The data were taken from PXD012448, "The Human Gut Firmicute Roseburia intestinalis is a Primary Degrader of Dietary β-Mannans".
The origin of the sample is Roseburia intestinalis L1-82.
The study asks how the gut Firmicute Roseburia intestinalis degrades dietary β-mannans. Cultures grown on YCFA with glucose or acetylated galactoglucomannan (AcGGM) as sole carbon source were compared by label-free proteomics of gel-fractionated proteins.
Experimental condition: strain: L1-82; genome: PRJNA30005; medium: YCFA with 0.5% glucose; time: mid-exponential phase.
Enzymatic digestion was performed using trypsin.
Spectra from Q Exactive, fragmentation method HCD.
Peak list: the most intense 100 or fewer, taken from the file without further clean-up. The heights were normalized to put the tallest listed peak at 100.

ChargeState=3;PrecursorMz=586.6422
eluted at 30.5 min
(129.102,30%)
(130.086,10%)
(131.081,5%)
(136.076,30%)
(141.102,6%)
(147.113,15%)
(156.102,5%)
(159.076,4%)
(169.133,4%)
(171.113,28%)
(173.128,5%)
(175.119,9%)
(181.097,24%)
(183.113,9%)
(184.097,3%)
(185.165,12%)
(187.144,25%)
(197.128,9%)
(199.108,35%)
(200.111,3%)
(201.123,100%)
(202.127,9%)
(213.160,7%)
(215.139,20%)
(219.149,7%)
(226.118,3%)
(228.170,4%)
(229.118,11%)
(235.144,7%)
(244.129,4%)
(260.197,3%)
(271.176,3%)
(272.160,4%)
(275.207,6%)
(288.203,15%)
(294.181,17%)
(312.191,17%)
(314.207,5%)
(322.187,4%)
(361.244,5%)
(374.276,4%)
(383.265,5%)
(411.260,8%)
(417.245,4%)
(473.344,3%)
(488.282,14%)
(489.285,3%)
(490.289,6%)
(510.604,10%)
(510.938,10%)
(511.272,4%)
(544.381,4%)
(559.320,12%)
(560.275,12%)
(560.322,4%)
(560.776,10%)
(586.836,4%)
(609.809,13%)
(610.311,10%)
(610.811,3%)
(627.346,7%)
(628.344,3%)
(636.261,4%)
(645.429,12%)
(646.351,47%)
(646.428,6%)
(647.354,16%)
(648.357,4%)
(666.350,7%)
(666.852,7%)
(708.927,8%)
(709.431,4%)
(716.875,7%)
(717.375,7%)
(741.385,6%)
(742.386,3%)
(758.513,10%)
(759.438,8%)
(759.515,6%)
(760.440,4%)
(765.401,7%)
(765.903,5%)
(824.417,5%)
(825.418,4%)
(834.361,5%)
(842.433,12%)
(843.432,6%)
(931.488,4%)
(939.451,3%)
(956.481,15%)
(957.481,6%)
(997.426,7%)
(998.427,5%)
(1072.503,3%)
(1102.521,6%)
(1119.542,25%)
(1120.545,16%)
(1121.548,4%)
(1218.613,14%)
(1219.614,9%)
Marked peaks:
m/z 147.113: y1 +K
m/z 260.197: y2 +L
m/z 361.244: y3 +T
m/z 490.289: y4 +E
m/z 627.346: y5 +H
m/z 741.385: y6 +N
m/z 842.433: y7 +T
m/z 956.481: y8 +N
m/z 1119.542: y9 +Y
m/z 560.275: y9++
m/z 1218.613: y10 +V
m/z 609.809: y10++
m/z 666.350: y11++ +I
m/z 716.875: y12++ +T
m/z 765.401: y13++ +P
m/z 510.604: y13+++
m/z 229.118: b2 +DL
m/z 129.102: y1-H2O
m/z 130.086: y1-NH3
m/z 939.451: y8-NH3
m/z 1102.521: y9-NH3
m/z 201.123: a2
m/z 294.181: LPT-H2O internal
m/z 312.191: LPT internal
m/z 314.207: TIV internal
m/z 411.260: PTIV internal
m/z 136.076: imm(Y)
m/z 202.127: a2 13C
m/z 510.938: y13+++ 13C
m/z 511.272: y13+++ 13C2
m/z 560.776: y9++ 13C
m/z 610.311: y10++ 13C
m/z 610.811: y10++ 13C2
m/z 628.344: y5 13C
m/z 666.852: y11++ 13C
m/z 717.375: y12++ 13C
m/z 742.386: y6 13C
m/z 765.903: y13++ 13C
m/z 843.432: y7 13C
m/z 957.481: y8 13C
m/z 1120.545: y9 13C
m/z 1121.548: y9 13C2
m/z 1219.614: y10 13C
Leading candidate: DLPTIVYNTNHETLK
Reliability: 99%
Close rivals: none
Mods: none | Chemical formula: C78H124N20O26 | Intensity explained: 51% | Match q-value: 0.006 | Species: Roseburia intestinalis | Order taken from the database: D1-L2